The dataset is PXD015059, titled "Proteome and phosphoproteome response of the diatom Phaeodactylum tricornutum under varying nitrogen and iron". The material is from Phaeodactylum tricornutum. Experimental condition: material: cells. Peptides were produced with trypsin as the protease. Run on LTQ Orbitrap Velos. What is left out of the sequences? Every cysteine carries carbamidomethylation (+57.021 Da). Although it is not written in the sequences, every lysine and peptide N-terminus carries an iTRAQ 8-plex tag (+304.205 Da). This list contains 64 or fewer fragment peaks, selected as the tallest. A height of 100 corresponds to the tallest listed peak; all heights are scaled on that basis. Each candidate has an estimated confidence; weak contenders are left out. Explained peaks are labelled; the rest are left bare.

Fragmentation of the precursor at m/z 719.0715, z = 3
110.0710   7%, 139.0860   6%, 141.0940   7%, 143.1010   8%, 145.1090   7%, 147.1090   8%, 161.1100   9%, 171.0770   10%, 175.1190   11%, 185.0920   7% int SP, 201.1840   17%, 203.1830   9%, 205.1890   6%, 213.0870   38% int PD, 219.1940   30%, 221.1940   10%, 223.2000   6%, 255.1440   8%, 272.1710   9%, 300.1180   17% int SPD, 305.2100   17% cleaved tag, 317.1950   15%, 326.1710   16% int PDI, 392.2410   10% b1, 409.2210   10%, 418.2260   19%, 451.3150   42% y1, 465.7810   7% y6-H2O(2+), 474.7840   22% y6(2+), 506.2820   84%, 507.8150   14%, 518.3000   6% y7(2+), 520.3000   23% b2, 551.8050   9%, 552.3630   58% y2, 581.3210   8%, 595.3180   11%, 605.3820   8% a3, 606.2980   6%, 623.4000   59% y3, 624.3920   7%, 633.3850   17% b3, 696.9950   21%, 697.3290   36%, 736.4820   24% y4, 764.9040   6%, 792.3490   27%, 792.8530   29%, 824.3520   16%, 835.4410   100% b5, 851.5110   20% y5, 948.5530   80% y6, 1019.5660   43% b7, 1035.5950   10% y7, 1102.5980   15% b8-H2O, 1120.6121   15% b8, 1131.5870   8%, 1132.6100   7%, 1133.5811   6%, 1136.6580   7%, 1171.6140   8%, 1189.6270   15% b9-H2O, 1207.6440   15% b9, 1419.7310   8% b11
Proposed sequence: SQLSDLATSPDIATK
Probability correct: 99%
Modifications: only the fixed ones
Theoretical neutral mass: 2154.1993 Da
Precursor mass error: -3.1 ppm
Bonds covered: 12 of 14
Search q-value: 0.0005
Measured neutral mass: 2154.193 Da
Order taken from the database: S4-D5, L6-A7